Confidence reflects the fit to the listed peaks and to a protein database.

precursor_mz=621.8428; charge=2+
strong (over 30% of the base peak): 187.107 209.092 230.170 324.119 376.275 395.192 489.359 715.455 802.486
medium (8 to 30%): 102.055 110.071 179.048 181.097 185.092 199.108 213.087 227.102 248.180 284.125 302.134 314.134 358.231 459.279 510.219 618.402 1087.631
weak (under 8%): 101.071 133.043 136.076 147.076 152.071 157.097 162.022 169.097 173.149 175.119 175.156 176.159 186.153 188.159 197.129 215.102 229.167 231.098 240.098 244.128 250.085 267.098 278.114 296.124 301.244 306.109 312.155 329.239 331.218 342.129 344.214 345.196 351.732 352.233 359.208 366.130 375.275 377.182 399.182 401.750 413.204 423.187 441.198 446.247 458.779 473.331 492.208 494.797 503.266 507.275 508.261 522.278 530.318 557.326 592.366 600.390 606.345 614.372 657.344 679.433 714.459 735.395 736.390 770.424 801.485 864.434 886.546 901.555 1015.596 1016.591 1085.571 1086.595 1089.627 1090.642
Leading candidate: EPDVSPEIK[TMT6plex] - low, 50%; EPDVSPELK[TMT6plex] - low, 50%
These differ only by I and L, which have the same mass.
Precursor neutral mass: 1241.671 Da
Peak labels for the leading candidate: 102.055 -> a1, 157.097 -> SP-CO internal, 169.097 -> VS-H2O internal, 185.092 -> SP internal, 187.107 -> VS internal, 199.108 -> a2, 209.092 -> b2-H2O, 213.087 -> PD internal, 215.102 -> DV internal, 227.102 -> b2, 230.170 -> tag ion, 284.125 -> DVS-H2O internal, 302.134 -> DVS internal, 312.155 -> PDV internal, 314.134 -> a3, 324.119 -> b3-H2O, 342.129 -> b3, 358.231 -> y4++, 376.275 -> y1, 401.750 -> y5++, 413.204 -> a4, 423.187 -> b4-H2O, 441.198 -> b4, 489.359 -> y2, 510.219 -> b5-H2O, 557.326 -> y8++, 600.390 -> y3-H2O, 618.402 -> y3, 715.455 -> y4, 802.486 -> y5, 901.555 -> y6, 1016.591 -> y7

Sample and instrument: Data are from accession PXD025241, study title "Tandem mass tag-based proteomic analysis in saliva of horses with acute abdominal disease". Source organism: Equus caballus. Sample conditions: material: saliva; mixed conditions: acute abdominal disease and healthy horses with pooled internal standard. Digestion protease: trypsin. Acquired on Q Exactive Plus.